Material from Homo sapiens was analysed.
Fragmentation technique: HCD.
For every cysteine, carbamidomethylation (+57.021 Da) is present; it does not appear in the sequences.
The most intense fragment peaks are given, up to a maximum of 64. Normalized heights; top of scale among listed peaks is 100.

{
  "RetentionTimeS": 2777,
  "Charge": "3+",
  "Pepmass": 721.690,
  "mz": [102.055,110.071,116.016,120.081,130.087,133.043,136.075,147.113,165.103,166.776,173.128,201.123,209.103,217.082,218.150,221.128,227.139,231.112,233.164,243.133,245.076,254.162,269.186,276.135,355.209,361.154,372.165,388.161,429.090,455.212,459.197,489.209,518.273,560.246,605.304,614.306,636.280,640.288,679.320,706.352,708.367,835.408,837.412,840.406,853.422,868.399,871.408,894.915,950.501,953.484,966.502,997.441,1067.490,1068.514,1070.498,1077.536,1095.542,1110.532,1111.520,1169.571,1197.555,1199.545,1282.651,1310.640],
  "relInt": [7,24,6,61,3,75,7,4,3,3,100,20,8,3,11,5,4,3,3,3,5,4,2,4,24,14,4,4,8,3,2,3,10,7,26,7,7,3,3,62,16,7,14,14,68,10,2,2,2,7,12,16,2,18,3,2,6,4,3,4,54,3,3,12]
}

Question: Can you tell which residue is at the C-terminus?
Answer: Lysine (K).

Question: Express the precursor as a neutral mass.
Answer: 2162.048 Da = 3 × (m/z − 1.00728).

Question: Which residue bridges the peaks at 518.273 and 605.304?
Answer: It works out to 87.031, which fits serine (S) (residue mass 87.032).

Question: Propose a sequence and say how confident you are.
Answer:
  SLCPRPEIDEIFTSYHAK	0.99

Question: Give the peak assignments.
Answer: 147.113 (y1 +K) | 218.150 (y2 +A) | 355.209 (y3 +H) | 518.273 (y4 +Y) | 605.304 (y5 +S) | 706.352 (y6 +T) | 853.422 (y7 +F) | 966.502 (y8 +I) | 1095.542 (y9 +E) | 201.123 (b2 +SL) | 361.154 (b3 +C) | 614.306 (b5 +PR) | 840.406 (b7 +PE) | 953.484 (b8 +I) | 1068.514 (b9 +D) | 1197.555 (b10 +E) | 1310.640 (b11 +I) | 130.087 (y1-NH3) | 835.408 (y7-H2O) | 1077.536 (y9-H2O) | 173.128 (a2) | 1282.651 (a11) | 209.103 (internal HA) | 217.082 (internal DE-CO) | 243.133 (internal EI) | 245.076 (internal DE) | 254.162 (internal PR) | 372.165 (internal YHA) | 388.161 (internal SYH) | 455.212 (internal PEID) | 459.197 (internal SYHA) | 489.209 (internal TSYH) | 708.367 (internal PRPEID) | 102.055 (immonium E) | 110.071 (immonium H) | 120.081 (immonium F) | 133.043 (immonium C(cam)) | 136.075 (immonium Y)

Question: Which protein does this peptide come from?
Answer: 1-phosphatidylinositol 4,5-bisphosphate phosphodiesterase beta-2 (PLCB2, Q00722), residues 214 to 231.

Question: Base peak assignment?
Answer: The annotation at m/z 173.128 is a2, which stands for the first 2 residues (SL), charge 1+, minus CO.

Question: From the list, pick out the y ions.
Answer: y1, y2, y3, y4, y5, y6, y7, y8 and y9.

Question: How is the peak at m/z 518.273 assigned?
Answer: m/z 518.273 is y4: the last 4 residues (YHAK), charge 1+.